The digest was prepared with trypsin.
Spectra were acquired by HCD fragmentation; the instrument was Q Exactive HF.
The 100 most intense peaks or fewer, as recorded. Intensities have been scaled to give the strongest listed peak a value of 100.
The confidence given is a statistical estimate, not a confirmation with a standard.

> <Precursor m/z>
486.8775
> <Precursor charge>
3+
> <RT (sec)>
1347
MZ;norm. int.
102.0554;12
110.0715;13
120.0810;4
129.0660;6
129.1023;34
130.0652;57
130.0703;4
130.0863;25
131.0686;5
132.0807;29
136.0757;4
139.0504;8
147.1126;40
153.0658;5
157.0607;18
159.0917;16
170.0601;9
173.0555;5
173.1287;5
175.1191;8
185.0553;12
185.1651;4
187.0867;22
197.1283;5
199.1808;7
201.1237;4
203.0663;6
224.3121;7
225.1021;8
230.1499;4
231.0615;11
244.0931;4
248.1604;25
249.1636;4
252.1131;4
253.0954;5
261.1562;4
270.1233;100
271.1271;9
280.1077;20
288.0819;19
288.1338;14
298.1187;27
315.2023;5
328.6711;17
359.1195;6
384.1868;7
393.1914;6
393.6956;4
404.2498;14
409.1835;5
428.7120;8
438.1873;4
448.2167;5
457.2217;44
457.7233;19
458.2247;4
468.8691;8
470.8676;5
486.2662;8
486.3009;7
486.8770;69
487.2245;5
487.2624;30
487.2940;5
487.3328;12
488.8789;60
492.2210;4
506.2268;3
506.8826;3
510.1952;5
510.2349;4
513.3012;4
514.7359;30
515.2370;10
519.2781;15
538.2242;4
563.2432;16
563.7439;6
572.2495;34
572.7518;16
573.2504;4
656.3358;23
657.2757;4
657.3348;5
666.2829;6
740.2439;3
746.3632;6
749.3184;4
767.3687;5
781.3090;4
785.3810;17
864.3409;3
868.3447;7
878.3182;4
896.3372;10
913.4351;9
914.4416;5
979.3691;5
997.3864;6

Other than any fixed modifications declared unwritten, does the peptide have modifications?
No, nothing to report.

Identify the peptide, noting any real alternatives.
EWDDGAEHDGVTK [firm, 99%]

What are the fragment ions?
486.8770 precursor³⁺, 457.2217 y9²⁺, 147.1126 y1, 129.1023 y1-H2O, 572.2495 y11²⁺, 514.7359 y10²⁺, 298.1187 b2-H2O, 130.0863 y1-NH3, 248.1604 y2, 656.3358 y6, 457.7233 y9²⁺ 13C, 288.0819 int(DDG), 785.3810 y7, 328.6711 y6²⁺, 572.7518 y11²⁺ 13C, 159.0917 imm. W, 563.2432 y11-H2O²⁺, 519.2781 y5, 404.2498 y4, 288.1338 a2, 110.0715 imm. H, 102.0554 a1, 231.0615 int(DD), 515.2370 y10²⁺ 13C, 913.4351 y9, 428.7120 y8²⁺, 384.1868 y7-H2O²⁺, 393.1914 y7²⁺, 129.0660 int(GA), 563.7439 y11-H2O²⁺ 13C, 359.1195 int(DDGA), 203.0663 int(DD-CO), 173.0555 int(DG), 409.1835 int(HDGV), 448.2167 y9-H2O²⁺, 767.3687 y7-H2O, 914.4416 y9 13C, 173.1287 int(VT-CO), 657.3348 y6 13C, 230.1499 y2-H2O, 249.1636 y2 13C, 393.6956 y7²⁺ 13C, 201.1237 int(VT), 244.0931 int(DGA), 573.2504 y11²⁺ 13C2, 458.2247 y9²⁺ 13C2, 506.2268 y10-NH3²⁺

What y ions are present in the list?
y1, y2, y4, y5, y6, y7, y8, y9, y10 and y11.

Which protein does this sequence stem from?
Myrosinase-binding protein 1 (MBP1, O65187, Arabidopsis thaliana), residues 19 to 31 (other genes whose proteins hold it: 2).

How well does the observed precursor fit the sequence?
Expected m/z 486.8759; deviation +3.3 ppm.

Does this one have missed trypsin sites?
Zero missed sites.